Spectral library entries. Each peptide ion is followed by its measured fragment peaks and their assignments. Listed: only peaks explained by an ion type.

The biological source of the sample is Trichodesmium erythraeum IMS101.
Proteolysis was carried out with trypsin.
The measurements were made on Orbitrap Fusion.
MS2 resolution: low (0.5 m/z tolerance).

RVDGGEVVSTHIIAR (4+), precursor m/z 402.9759
175.16	200	y1
229.15	79	y2-NH3
239.18	129	b2-NH3
246.18	85	y2
256.21	60	b2
305.22	440	y5(2+)
354.19	55	b3-NH3
355.72	124	y6(2+)
359.26	448	y3
360.26	132	y3 iso1
371.20	334	b3
372.20	88	b3 iso1
399.23	258	y7(2+)
411.19	58	b4-NH3
428.24	311	b4
429.19	86	b4 iso1
448.77	117	y8(2+)
457.26	198	a5
467.27	62	b5-H2O
468.22	68	b5-NH3
472.32	812	y4
473.35	292	y4 iso1
485.24	543	b5
486.20	190	b5 iso1
569.26	137	b11(2+)
586.27	678	a6
597.27	54	b6-NH3
609.37	388	y5
610.36	196	y5 iso1
614.27	999	b6
615.29	395	b6 iso1
710.40	195	y6
711.42	95	y6 iso1
713.26	87	b7
797.42	437	y7
798.41	261	y7 iso1
Assignment confidence: confident, 99%

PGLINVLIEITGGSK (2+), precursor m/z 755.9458
147.12	51	y1
155.06	552	b2
240.10	99	a3
268.14	999	b3
291.17	78	y3
337.14	131	y7-H2O(2+)
348.18	271	y4
353.22	381	a4
381.27	200	b4
382.23	68	b4 iso1
431.20	58	y5-H2O
449.23	503	y5
478.24	259	b5-NH3
479.26	79	b5-NH3 iso1
495.27	153	b5
496.29	61	b5 iso1
562.31	361	y6
563.32	95	y6 iso1
566.29	111	a6
577.27	94	b6-NH3
594.31	192	b6
595.30	65	b6 iso1
673.36	77	y7-H2O
691.31	374	y7
692.32	115	y7 iso1
707.43	66	b7
804.41	476	y8
805.39	199	y8 iso1
820.47	45	b8
917.50	686	y9
918.47	370	y9 iso1
949.51	48	b9
1016.54	229	y10
1017.54	102	y10 iso1
1130.57	455	y11
1131.55	305	y11 iso1
1243.65	161	y12
1244.64	92	y12 iso1
1413.80	53	y14
Assignment confidence: confident, 99%